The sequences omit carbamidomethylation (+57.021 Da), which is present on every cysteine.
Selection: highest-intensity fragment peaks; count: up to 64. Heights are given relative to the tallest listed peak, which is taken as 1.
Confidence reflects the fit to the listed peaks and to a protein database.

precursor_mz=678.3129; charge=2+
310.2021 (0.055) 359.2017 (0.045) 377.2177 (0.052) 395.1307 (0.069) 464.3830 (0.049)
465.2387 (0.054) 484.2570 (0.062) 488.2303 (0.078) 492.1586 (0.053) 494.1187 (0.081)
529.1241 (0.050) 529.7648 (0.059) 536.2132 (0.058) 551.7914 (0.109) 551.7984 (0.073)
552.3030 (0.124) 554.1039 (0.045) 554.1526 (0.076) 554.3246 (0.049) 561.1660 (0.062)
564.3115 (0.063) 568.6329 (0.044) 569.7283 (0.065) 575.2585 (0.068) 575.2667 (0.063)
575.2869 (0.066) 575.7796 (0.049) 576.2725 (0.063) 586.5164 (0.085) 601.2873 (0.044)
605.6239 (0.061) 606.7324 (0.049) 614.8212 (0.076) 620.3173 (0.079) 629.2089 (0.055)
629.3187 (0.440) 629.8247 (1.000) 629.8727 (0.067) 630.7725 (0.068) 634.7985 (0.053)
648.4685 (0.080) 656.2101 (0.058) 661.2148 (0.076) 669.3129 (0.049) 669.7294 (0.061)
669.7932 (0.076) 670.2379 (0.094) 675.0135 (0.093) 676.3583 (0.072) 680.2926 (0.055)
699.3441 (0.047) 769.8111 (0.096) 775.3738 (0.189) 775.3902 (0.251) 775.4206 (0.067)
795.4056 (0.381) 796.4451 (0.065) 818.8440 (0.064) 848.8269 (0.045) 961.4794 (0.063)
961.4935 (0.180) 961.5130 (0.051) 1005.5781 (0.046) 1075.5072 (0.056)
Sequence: S[Phospho]LNSVVTSEPDK
Estimated confidence: 90%
Alternative assignments: none found
Monoisotopic mass: 1354.6017 Da
Error: +7.0 ppm
Share of listed intensity explained: 19%
Bond coverage: 6 of 11
Protein's organism: Homo sapiens
Precursor neutral mass: 1354.611 Da
Order not fixed by the main ion series: S1-L2, S4-V5, E9-K12
Matched peaks:
310.2021 (0.055) [none] 359.2017 (0.045) [none] 377.2177 (0.052) [none] 395.1307 (0.069) [b3+] 464.3830 (0.049) [none]
465.2387 (0.054) [none] 484.2570 (0.062) [none] 488.2303 (0.078) [y4+] 492.1586 (0.053) [none] 494.1187 (0.081) [none]
529.1241 (0.050) [none] 529.7648 (0.059) [none] 536.2132 (0.058) [none] 551.7914 (0.109) [none] 551.7984 (0.073) [none]
552.3030 (0.124) [none] 554.1039 (0.045) [none] 554.1526 (0.076) [none] 554.3246 (0.049) [none] 561.1660 (0.062) [none]
564.3115 (0.063) [none] 568.6329 (0.044) [none] 569.7283 (0.065) [none] 575.2585 (0.068) [none] 575.2667 (0.063) [y5+]
575.2869 (0.066) [none] 575.7796 (0.049) [none] 576.2725 (0.063) [none] 586.5164 (0.085) [none] 601.2873 (0.044) [none]
605.6239 (0.061) [none] 606.7324 (0.049) [none] 614.8212 (0.076) [none] 620.3173 (0.079) [none] 629.2089 (0.055) [none]
629.3187 (0.440) [precursor-H3PO4++] 629.8247 (1.000) [none] 629.8727 (0.067) [none] 630.7725 (0.068) [none] 634.7985 (0.053) [none]
648.4685 (0.080) [none] 656.2101 (0.058) [none] 661.2148 (0.076) [none] 669.3129 (0.049) [precursor-H2O++] 669.7294 (0.061) [none]
669.7932 (0.076) [precursor-NH3++] 670.2379 (0.094) [none] 675.0135 (0.093) [none] 676.3583 (0.072) [none] 680.2926 (0.055) [b6+]
699.3441 (0.047) [none] 769.8111 (0.096) [none] 775.3738 (0.189) [none] 775.3902 (0.251) [y7+] 775.4206 (0.067) [none]
795.4056 (0.381) [none] 796.4451 (0.065) [none] 818.8440 (0.064) [none] 848.8269 (0.045) [none] 961.4794 (0.063) [y9+]
961.4935 (0.180) [none] 961.5130 (0.051) [none] 1005.5781 (0.046) [none] 1075.5072 (0.056) [y10+]

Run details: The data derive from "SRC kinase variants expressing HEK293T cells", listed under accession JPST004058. Species: Homo sapiens. Recorded for this sample: strain: HEK293T; material: cell lysate; extract: TiO2 phosphopeptide enrichment. Digested with trypsin.